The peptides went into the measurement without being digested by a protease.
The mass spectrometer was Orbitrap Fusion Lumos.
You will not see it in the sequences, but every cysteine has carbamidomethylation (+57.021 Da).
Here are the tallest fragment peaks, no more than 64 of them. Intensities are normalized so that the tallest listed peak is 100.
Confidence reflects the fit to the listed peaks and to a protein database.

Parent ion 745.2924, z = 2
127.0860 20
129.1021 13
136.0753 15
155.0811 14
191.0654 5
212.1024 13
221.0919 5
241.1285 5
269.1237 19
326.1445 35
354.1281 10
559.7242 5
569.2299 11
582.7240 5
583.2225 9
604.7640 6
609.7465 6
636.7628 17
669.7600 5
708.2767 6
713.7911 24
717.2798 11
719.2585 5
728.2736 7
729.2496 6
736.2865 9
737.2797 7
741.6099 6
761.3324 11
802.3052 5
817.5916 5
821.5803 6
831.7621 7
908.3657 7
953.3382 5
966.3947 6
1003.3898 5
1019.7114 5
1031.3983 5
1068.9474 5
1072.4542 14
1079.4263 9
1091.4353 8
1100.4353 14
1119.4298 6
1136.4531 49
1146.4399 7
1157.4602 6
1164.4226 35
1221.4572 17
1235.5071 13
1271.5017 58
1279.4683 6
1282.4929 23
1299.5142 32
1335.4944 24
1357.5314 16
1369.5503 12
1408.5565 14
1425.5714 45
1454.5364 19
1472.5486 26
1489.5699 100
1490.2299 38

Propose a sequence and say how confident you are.
GPGGGPGGSHM(+15.99)GGNYGD [0.99]

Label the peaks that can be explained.
precursor at 1489.5699, y15-64 at 1271.5017, b14 at 1136.4531, b5 at 326.1445, b15 at 1299.5142, y15 at 1335.4944, b15-17 at 1282.4929, a2 at 127.0860, b4 at 269.1237, y13 at 1221.4572, immonium Y at 136.0753, b2 at 155.0811, y12-64 at 1100.4353, b14-64 at 1072.4542, b3 at 212.1024, b10 at 761.3324, y3 at 354.1281, precursor-18^2 at 736.2865, b11 at 908.3657, b14-17 at 1119.4298, y7 at 729.2496, y13-64 at 1157.4602, y9 at 953.3382, a4 at 241.1285, y11-64 at 1003.3898, y8-64 at 802.3052, b14-18^2 at 559.7242, y2 at 191.0654, b16-18^2 at 669.7600, y12^2 at 582.7240

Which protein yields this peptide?
RNA-binding protein FUS (FUS, P35637, Homo sapiens), residues 454 to 470.

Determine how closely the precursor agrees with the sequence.
The calculated m/z is 745.2917, so the error is +1.0 ppm.

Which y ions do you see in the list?
y2, y3, y7, y9, y12, y13 and y15.